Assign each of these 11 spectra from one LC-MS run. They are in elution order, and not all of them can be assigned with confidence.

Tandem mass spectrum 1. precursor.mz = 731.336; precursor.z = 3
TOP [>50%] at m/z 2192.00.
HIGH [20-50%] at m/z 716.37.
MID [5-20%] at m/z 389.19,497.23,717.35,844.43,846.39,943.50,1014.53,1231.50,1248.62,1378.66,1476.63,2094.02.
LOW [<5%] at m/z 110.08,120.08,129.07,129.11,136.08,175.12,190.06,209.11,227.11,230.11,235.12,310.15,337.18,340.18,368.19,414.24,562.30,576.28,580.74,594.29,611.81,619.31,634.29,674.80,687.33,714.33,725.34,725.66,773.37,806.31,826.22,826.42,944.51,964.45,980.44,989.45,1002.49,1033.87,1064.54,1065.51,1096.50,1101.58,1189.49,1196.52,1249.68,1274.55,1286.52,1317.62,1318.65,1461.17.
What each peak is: y(1) at 175.12; y(5) at 562.30; y(6) at 619.31; y(7) at 716.37; y(8) at 844.43; y(9) at 943.50; y(10) at 1014.53; y(11) at 1101.58; y(12) at 1248.62; b(6)++ at 389.19; b(11)++ at 674.80; b(12) at 1476.63; y(8)-H2O at 826.42; b(7)-H3PO4 at 846.39; b(8)-H3PO4++ at 497.23; b(9)-H2O++ at 580.74; b(10)-H2O at 1231.50; b(12)-H3PO4 at 1378.66; prec-H2O+++ at 725.34; prec-NH3+++ at 725.66; prec++ at 1096.50; prec at 2192.00; imm F at 120.08
Best candidate: DFSRRDS(ph)FSAVQPGNVSSR
Assignment confidence: 0.80
Other contenders: DFS(ph)RRDSFSAVQPGNVSSR [0.20]
Same sequence; the site is what is uncertain.

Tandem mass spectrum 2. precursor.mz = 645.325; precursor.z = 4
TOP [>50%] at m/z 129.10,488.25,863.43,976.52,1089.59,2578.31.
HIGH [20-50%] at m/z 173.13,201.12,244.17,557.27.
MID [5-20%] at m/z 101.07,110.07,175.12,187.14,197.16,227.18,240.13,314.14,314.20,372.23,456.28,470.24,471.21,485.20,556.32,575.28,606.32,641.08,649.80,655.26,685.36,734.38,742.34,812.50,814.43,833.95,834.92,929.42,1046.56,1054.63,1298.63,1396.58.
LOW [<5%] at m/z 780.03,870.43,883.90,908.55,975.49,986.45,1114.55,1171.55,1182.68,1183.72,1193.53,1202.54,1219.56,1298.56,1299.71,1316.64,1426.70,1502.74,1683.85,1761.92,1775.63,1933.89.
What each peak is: y(1) at 175.12; y(4) at 488.25; y(5) at 655.26; y(12) at 1396.58; y(15)++ at 883.90; b(7) at 812.50; b(9) at 1054.63; b(12)+++ at 456.28; b(15)++ at 833.95; b(15)+++ at 556.32; y(4)-H2O at 470.24; y(5)-H3PO4 at 557.27; y(6)-H3PO4 at 685.36; y(8)-H3PO4 at 929.42; y(9)-H3PO4 at 986.45; y(12)-H3PO4 at 1298.63; y(12)-H3PO4++ at 649.80; y(13)-H3PO4 at 1426.70; y(15)-H3PO4++ at 834.92; b(8)-NH3 at 908.55; prec-NH3++++ at 641.08; prec at 2578.31; internal-PSE at 314.14; internal-PSQGD at 485.20
Best candidate: KLTLQLDLEKPSQGDEKS(ph)PSER
Assignment confidence: 0.98

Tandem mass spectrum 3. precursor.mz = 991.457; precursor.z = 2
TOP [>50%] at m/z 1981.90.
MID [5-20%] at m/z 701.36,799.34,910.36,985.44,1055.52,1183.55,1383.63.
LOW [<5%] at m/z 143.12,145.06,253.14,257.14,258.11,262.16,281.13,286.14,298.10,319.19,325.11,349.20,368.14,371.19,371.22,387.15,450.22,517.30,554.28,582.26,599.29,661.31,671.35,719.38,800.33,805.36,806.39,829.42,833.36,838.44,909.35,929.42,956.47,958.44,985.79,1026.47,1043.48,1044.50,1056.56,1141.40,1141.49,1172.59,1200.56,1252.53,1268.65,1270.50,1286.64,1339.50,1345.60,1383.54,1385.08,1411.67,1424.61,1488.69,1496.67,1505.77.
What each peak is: y(7) at 799.34; y(9) at 1026.47; y(10) at 1141.49; y(12) at 1383.63; y(13) at 1496.67; b(3) at 258.11; b(4) at 387.15; b(9) at 956.47; b(10) at 1055.52; y(7)-H3PO4 at 701.36; y(8)-H3PO4 at 829.42; y(8)-NH3 at 910.36; y(11)-H2O at 1252.53
Best candidate: AEGEVILEDVQPSSVS(ph)SR
Assignment confidence: 0.35
Other contenders: AEGEVILEDVQPSS(ph)VSSR [0.25]; AEGEVILEDVQPS(ph)SVSSR [0.15]; AEGEVILEDVQPSSVSS(ph)R [0.10]
Same sequence; the site is what is uncertain.

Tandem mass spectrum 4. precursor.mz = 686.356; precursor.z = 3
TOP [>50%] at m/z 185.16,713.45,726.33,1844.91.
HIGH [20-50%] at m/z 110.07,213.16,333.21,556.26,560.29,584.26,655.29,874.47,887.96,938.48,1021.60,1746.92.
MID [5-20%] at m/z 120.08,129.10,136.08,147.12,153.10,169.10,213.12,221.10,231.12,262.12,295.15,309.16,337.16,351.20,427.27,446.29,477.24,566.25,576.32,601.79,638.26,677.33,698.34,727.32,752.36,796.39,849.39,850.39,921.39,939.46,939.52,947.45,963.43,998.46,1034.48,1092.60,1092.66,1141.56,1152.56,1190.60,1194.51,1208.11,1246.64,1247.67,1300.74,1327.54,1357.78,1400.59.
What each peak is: y(1) at 147.12; y(3) at 333.21; y(4) at 446.29; y(7) at 713.45; y(11)++ at 560.29; y(12) at 1190.60; y(19) at 1844.91; b(2) at 213.16; b(10) at 938.48; y(1)-H2O at 129.10; y(11)-H3PO4 at 1021.60; y(12)-H3PO4 at 1092.66; y(14)-H3PO4 at 1300.74; y(15)-H3PO4 at 1357.78; y(19)-H3PO4 at 1746.92; b(14)-H3PO4 at 1246.64; b(20)-NH3++ at 947.45; a(2) at 185.16; imm H at 110.07; imm F at 120.08
Best candidate: LVAGFNGHAAPAS(ph)APAVLSVK
Assignment confidence: 0.90

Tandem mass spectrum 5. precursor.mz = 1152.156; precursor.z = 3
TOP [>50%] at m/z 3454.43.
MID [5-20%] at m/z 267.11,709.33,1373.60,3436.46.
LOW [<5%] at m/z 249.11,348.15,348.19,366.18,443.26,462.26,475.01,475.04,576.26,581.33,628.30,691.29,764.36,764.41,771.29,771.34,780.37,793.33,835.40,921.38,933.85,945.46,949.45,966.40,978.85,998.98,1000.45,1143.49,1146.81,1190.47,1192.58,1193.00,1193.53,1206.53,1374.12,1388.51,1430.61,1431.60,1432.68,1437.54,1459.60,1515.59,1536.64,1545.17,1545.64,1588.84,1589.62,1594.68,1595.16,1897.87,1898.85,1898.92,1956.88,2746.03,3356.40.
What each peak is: y(5) at 581.33; y(17) at 1897.87; y(24)++ at 1373.60; y(27)++ at 1545.17; y(28)++ at 1594.68; b(2) at 267.11; b(3) at 366.18; b(6) at 709.33; b(8) at 921.38; b(10) at 1206.53; y(27)-NH3++ at 1536.64
Best candidate: EHVIDDPDERPSS(ph)PPDGVEEFTDDDGTIYK
Assignment confidence: 0.40
Other contenders: EHVIDDPDERPS(ph)SPPDGVEEFTDDDGTIYK [0.15]; EHVIDDPDERPSSPPDGVEEFT(ph)DDDGTIYK [0.05]
Same sequence; the site is what is uncertain.

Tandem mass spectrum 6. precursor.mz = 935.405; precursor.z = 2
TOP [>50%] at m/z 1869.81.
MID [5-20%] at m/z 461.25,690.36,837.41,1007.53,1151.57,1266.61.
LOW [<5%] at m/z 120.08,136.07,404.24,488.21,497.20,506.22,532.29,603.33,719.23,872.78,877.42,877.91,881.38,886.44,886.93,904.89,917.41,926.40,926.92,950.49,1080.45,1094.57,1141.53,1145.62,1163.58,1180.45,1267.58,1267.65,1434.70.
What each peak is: y(5) at 461.25; y(6) at 532.29; y(7) at 603.33; y(8) at 690.36; y(9) at 837.41; y(10) at 950.49; y(11) at 1007.53; y(12) at 1094.57; y(13) at 1151.57; y(14) at 1266.61; b(6) at 719.23; b(11) at 1180.45; y(16)-H3PO4 at 1434.70; b(5)-H3PO4 at 506.22; prec-H2O++ at 926.40; prec at 1869.81; imm F at 120.08; imm Y at 136.07
Best candidate: YSSS(ph)VDGSGLFSAAGSAAR
Assignment confidence: 0.50
Other contenders: YSS(ph)SVDGSGLFSAAGSAAR [0.25]; YS(ph)SSVDGSGLFSAAGSAAR [0.20]
Same sequence; the site is what is uncertain.

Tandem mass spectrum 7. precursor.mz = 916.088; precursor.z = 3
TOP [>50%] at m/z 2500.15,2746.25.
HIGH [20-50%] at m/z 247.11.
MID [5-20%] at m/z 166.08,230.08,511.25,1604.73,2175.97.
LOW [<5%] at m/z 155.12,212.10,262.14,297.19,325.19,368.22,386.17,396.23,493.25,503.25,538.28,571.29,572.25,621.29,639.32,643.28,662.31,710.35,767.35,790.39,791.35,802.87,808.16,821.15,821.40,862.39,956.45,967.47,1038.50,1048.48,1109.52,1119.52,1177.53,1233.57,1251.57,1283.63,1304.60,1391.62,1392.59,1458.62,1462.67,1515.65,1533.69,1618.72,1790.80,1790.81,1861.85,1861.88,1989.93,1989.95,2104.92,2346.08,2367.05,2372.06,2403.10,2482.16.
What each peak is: y(2) at 262.14; y(5) at 662.31; y(6) at 791.35; y(7) at 862.39; y(8) at 1048.48; y(9) at 1119.52; y(10) at 1233.57; y(11) at 1304.60; y(12) at 1391.62; y(13) at 1462.67; y(14) at 1533.69; y(14)++ at 767.35; y(15) at 1604.73; y(15)++ at 802.87; y(16) at 1790.81; y(17) at 1861.85; y(18) at 1989.93; y(19) at 2104.92; y(20) at 2175.97; y(22) at 2346.08; y(23) at 2403.10; y(24) at 2500.15; b(2) at 247.11; b(6) at 571.29; b(10) at 956.45; y(24)-H2O at 2482.16; prec at 2746.25; internal-PGG at 212.10; internal-PGGL at 325.19; internal-ADQA at 386.17; internal-PGGLAD at 511.25
Best candidate: VM(ox)PGGLADQAWAAASANAWAERDEDK
Assignment confidence: 0.99

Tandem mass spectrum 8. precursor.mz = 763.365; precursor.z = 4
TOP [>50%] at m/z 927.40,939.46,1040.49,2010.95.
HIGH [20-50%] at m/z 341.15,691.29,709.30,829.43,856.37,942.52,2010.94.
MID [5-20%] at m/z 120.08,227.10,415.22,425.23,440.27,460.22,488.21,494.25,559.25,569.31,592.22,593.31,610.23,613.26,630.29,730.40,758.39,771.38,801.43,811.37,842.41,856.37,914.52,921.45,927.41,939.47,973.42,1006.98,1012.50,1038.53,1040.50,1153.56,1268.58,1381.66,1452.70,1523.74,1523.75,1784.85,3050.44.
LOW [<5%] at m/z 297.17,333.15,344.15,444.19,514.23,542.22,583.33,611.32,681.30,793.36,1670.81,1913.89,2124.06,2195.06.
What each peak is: y(3) at 440.27; y(4) at 569.31; y(6) at 771.38; y(7) at 842.41; y(8) at 939.46; y(9) at 1038.53; y(10) at 1153.56; y(11) at 1268.58; y(12) at 1381.66; y(13) at 1452.70; y(14) at 1523.74; y(15) at 1670.81; y(16) at 1784.85; y(17) at 1913.89; y(18) at 2010.95; y(20) at 2195.06; b(5) at 610.23; b(6) at 709.30; b(7) at 856.37; b(8) at 927.41; b(9) at 1040.49; y(8)-H2O at 921.45; b(3)-H3PO4 at 297.17; b(4)-H3PO4 at 425.23; b(5)-H2O at 592.22; b(6)-H3PO4 at 611.32; b(6)-H2O at 691.29; b(7)-H3PO4 at 758.39; b(8)-H3PO4 at 829.43; b(8)-H3PO4++ at 415.22; b(9)-H3PO4 at 942.52; a(6) at 681.30; a(9) at 1012.50; prec at 3050.44; internal-PE at 227.10; internal-NFA at 333.15; internal-PEN at 341.15; internal-PENF at 488.21; internal-PENFA at 559.25; internal-PENFAA at 630.29; imm F at 120.08
Best candidate: RAS(ph)QSVFALPENFAALDDVPASDEHRK
Assignment confidence: 0.99

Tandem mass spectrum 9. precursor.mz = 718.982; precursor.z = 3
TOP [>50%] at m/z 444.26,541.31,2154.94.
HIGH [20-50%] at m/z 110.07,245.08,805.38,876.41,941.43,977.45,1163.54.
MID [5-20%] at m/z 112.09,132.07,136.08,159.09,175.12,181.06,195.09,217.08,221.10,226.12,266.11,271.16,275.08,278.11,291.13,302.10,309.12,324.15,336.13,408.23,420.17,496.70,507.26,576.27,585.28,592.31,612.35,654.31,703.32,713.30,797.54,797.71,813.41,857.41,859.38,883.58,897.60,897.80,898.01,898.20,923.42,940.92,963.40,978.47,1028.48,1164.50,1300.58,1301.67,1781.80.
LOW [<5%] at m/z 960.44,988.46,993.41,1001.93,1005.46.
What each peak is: y(1) at 175.12; y(6) at 805.38; y(7) at 876.41; y(8) at 977.45; y(9) at 1163.54; y(10) at 1300.58; y(15) at 1781.80; y(16)++ at 940.92; b(2) at 275.08; b(9)++ at 496.70; y(7)-NH3 at 859.38; y(8)-NH3 at 960.44; prec-NH3+++ at 713.30; imm H at 110.07; imm R-NH3 at 112.09; imm Y at 136.08; imm W at 159.09
Best candidate: NC(cam)VSEHGAHWTAGYC(cam)HLR
Assignment confidence: 0.90

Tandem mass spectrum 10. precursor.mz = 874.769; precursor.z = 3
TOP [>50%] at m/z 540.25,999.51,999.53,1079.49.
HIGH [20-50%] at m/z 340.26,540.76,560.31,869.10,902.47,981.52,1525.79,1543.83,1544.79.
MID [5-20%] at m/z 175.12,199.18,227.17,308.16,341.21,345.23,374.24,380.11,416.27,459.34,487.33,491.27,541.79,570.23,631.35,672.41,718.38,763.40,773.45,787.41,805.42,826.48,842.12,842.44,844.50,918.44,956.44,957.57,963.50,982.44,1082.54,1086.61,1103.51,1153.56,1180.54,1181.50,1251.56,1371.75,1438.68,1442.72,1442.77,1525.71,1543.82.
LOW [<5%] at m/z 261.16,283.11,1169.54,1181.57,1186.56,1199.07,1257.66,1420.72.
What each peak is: y(1) at 175.12; y(3) at 345.23; y(4) at 416.27; y(6) at 560.31; y(7) at 631.35; y(8) at 718.38; y(10) at 982.44; y(11) at 1079.49; y(11)++ at 540.25; y(12) at 1180.54; y(13) at 1251.56; b(2) at 227.17; b(3) at 340.26; b(4) at 487.33; b(7) at 672.41; b(8) at 773.45; b(9) at 844.50; b(10) at 957.57; b(11) at 1086.61; b(13) at 1257.66; b(14) at 1371.75; b(15) at 1442.77; b(16) at 1543.82; y(9)-H3PO4 at 787.41; y(11)-H3PO4 at 981.52; y(11)-H3PO4++ at 491.27; y(12)-H3PO4 at 1082.54; y(12)-H3PO4++ at 541.79; y(16)-H3PO4 at 1438.68; b(9)-H2O at 826.48; b(16)-H2O at 1525.79; a(2) at 199.18; prec-H3PO4+++ at 842.12; prec-NH3+++ at 869.10; internal-LF at 261.16; internal-ILF at 374.24
Best candidate: LILFGGATALEGNNATPPS(ph)SAGSAGIR
Assignment confidence: 0.85
Other contenders: LILFGGATALEGNNATPPSS(ph)AGSAGIR [0.15]
Same sequence; the site is what is uncertain.

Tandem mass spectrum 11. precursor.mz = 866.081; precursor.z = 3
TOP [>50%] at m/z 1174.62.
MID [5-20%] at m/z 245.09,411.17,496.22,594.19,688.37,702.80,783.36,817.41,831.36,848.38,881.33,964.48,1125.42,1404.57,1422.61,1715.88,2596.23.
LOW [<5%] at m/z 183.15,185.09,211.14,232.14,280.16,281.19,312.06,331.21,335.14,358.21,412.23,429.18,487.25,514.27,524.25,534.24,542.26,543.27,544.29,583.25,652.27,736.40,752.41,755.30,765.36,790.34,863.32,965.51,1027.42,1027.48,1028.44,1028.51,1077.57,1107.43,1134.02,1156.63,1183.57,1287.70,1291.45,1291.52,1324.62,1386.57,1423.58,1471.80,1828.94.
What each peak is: y(2) at 232.14; y(3) at 331.21; y(7) at 688.37; y(8) at 817.41; y(9) at 964.48; y(10) at 1077.57; y(11) at 1174.62; y(12) at 1287.70; y(14) at 1471.80; y(14)++ at 736.40; y(16) at 1715.88; y(17) at 1828.94; b(3) at 312.06; b(6) at 594.19; b(9) at 881.33; b(11) at 1125.42; b(14) at 1422.61; y(20)-H2O++ at 1028.51; b(6)-H3PO4 at 496.22; b(7)-H3PO4 at 583.25; b(9)-H3PO4 at 783.36; b(9)-H2O at 863.32; b(11)-H2O at 1107.43; b(13)-H2O at 1291.52; b(14)-H3PO4 at 1324.62; b(14)-H2O at 1404.57; internal-LP-CO at 183.15; internal-PS at 185.09; internal-LP at 211.14; internal-PM(ox) at 245.09; internal-PIF at 358.21; internal-PM(ox)PS at 429.18; internal-PM(ox)PSI at 542.26
Best candidate: SGS(ph)PNASSLPM(ox)PSIPIFEGSNVVGR
Assignment confidence: 0.70
Other contenders: S(ph)GSPNASSLPM(ox)PSIPIFEGSNVVGR [0.20]
Same sequence; the site is what is uncertain.

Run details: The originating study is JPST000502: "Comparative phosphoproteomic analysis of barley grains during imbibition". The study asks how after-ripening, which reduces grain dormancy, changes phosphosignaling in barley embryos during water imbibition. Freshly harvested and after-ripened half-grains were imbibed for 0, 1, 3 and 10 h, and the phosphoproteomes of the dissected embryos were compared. Sample details: organism: Hordeum vulgare; strain: Golden Promise; material: embryo; extract: phosphopeptide enrichment (HAMMOC, titania). Proteolysis: trypsin. Recorded on TripleTOF 5600.